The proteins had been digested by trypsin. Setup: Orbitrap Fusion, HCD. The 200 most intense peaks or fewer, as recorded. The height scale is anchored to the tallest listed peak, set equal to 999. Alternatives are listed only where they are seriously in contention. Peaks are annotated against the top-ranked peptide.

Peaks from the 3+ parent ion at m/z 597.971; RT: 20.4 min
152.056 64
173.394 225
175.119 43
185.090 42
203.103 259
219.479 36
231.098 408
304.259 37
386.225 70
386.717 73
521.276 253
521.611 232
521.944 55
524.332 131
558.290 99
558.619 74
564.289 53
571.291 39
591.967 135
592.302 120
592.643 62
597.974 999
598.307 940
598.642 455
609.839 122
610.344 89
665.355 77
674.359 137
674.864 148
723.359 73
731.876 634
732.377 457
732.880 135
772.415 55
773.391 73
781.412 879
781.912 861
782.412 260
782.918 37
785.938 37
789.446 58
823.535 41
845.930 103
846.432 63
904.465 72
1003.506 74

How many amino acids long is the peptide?
15 residues long.

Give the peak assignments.
- y1, 175.119
- y4, 524.332
- y6, 789.446
- y7, 904.465
- y10++, 609.839
- y11++, 674.359
- y12++, 731.876
- y13++, 781.412
- y13+++, 521.276
- y14++, 845.930
- y14+++, 564.289
- b2, 231.098
- y6-NH3, 772.415
- y6-NH3++, 386.717
- y11-H2O++, 665.355
- y12-NH3++, 723.359
- a2, 203.103
- precursor-H2O+++, 591.967
- precursor+++, 597.974
- y13+++ isotope, 521.611
- y13+++ 2nd isotope, 521.944
- precursor-H2O+++ isotope, 592.302
- precursor+++ isotope, 598.307
- precursor+++ 2nd isotope, 598.642
- y10++ isotope, 610.344
- y11++ isotope, 674.864
- y12++ isotope, 732.377
- y12++ 2nd isotope, 732.880
- y13++ isotope, 781.912
- y13++ 2nd isotope, 782.412
- y13++ 3rd isotope, 782.918
- y14++ isotope, 846.432

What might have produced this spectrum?
TEVDESKVDQHHIVR (99%)